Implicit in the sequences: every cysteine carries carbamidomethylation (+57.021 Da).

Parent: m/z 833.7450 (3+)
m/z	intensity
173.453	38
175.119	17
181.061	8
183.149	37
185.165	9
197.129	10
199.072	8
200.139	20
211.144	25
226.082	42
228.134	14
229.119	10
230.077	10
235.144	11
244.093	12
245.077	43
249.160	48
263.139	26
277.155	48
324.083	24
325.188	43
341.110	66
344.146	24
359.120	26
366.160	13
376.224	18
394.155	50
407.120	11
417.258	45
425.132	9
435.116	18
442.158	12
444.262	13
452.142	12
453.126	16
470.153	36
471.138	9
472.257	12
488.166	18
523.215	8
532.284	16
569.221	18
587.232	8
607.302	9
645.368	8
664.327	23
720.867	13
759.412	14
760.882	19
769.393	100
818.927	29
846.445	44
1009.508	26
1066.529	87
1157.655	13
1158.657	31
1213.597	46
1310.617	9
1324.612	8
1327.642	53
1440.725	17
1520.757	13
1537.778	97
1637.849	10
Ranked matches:
#1 ENDEVYIVPLNFGYSNIDNKR 0.99
PTMs: none | Error: +2.2 ppm | Intensity explained: 81% | Backbone bonds with an ion: 17 of 20 | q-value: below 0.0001 | Source protein: MFS transporter (HMPREF0397_1482, D5RE47) | Protein positions: 32-52 | Stretches of unproven order: E1-N2, Y6-I7, N19-K20
Explained peaks: 769.393 -> y13 2+, 1537.778 -> y13, 1066.529 -> y9, 341.110 -> b3-H2O, 1327.642 -> y11, 249.160 -> internal YI-CO, 277.155 -> internal YI, 1213.597 -> y10, 417.258 -> y3, 846.445 -> y7, 325.188 -> internal PLN, 245.077 -> internal DE, 226.082 -> b2-H2O, 183.149 -> internal PL-CO, 470.153 -> b4-H2O, 818.927 -> y14 2+, 263.139 -> internal VY, 1009.508 -> y8, 359.120 -> b3, 211.144 -> internal PL, 344.146 -> internal DEV, 664.327 -> y11 2+, 200.139 -> internal LN-CO, 760.882 -> y13-NH3 2+, 376.224 -> internal VYI, 569.221 -> b5-H2O, 488.166 -> b4, 175.119 -> y1, 1440.725 -> y12, 532.284 -> y4, 228.134 -> internal LN, 759.412 -> y6, 1520.757 -> y13-NH3, 720.867 -> y12 2+, 244.093 -> b2, 472.257 -> internal PLNF, 235.144 -> internal VY-CO, 230.077 -> internal ND, 229.119 -> internal EV, 197.129 -> internal VP, 471.138 -> b4-NH3, 1310.617 -> y11-NH3, 607.302 -> y10 2+, 645.368 -> y5, 587.232 -> b5

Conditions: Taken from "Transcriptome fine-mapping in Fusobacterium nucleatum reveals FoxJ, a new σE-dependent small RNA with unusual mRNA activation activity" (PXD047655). The sample material stems from Fusobacterium nucleatum subsp. nucleatum ATCC 23726. Sample conditions: strain: ATCC 23726; material: cells; genome: NZ_CP028109.1. The peptides come from proteins digested with trypsin. These are HCD spectra acquired on Orbitrap Fusion.